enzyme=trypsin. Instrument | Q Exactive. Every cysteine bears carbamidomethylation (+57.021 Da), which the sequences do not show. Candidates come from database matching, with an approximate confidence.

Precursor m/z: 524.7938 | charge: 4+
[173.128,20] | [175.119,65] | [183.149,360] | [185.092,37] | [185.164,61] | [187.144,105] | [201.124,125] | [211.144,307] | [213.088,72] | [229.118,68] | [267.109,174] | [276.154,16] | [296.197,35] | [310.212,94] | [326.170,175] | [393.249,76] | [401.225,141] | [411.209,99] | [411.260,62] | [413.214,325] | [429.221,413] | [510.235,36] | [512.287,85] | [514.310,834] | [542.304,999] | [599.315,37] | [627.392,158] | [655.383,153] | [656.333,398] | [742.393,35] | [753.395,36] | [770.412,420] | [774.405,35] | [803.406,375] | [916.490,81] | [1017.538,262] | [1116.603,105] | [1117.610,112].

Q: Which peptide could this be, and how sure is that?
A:
1) RQGSLIDPLVTLFGSVHEK (firm)

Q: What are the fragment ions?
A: 542.30 = b5, 514.31 = a5, 770.41 = b7, 429.22 = b4, 656.33 = y6, 803.41 = y7, 183.15 = int PL-CO, 413.21 = y3, 211.14 = int PL, 1017.54 = y9, 326.17 = int IDP, 267.11 = int HE, 627.39 = a6, 655.38 = b6, 401.23 = a4, 201.12 = int SL, 1117.61 = y10 isotope, 1116.60 = y10, 411.21 = b4-H2O, 310.21 = int PLV, 512.29 = y4, 916.49 = y8, 213.09 = int DP, 229.12 = int ID, 411.26 = int PLVT, 599.32 = y5, 185.09 = int DP-CO, 753.40 = b7-NH3, 173.13 = int SL-CO, 276.15 = y2

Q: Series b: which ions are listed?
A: b4, b5, b6 and b7.

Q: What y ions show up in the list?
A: y2, y3, y4, y5, y6, y7, y8, y9 and y10.

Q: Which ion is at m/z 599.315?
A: The identity of the m/z 599.315 peak is y5: the last 5 residues (SVHEK), charge 1+.

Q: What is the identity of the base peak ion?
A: Ion: b5. m/z: 542.304. Corresponds to the first 5 residues (RQGSL), charge 1+.